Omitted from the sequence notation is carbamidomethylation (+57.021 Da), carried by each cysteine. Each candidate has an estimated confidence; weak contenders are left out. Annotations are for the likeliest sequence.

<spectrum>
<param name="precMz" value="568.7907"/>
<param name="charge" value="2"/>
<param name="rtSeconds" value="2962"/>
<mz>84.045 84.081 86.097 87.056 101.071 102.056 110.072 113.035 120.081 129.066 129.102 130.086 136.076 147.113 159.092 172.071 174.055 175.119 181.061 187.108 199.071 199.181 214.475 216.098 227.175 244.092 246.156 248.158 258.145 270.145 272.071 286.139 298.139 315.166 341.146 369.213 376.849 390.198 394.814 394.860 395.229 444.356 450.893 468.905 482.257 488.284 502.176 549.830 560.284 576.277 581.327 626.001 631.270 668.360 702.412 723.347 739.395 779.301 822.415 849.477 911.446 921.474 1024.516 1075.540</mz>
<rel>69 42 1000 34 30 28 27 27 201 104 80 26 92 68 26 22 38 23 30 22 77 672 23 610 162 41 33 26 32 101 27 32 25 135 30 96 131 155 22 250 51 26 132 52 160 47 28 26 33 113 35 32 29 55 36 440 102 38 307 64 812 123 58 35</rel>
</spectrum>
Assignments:
  84.045 immonium E-H2O
  84.081 immonium K-NH3
  87.056 immonium N
  102.056 immonium E
  120.081 immonium F
  129.102 y1-H2O
  130.086 y1-NH3
  147.113 y1
  159.092 immonium W
  199.071 b2-NH3
  216.098 b2
  258.145 y2-H2O
  298.139 b3-NH3
  315.166 b3
  390.198 y3
  576.277 y4
  723.347 y5
  822.415 y6
Candidates: {"TNVVFWNEK": "high"}
Chemical formula: C53H77N13O15
Theoretical neutral mass: 1135.5662 Da
Explained intensity: 33%
Precursor neutral mass: 1135.567 Da

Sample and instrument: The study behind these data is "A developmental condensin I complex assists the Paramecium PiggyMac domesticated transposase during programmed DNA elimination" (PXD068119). The sample is from Paramecium tetraurelia. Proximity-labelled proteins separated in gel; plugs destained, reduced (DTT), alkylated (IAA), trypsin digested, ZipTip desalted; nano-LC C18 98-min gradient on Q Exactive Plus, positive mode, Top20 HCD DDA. Proteins were subjected to digestion with trypsin.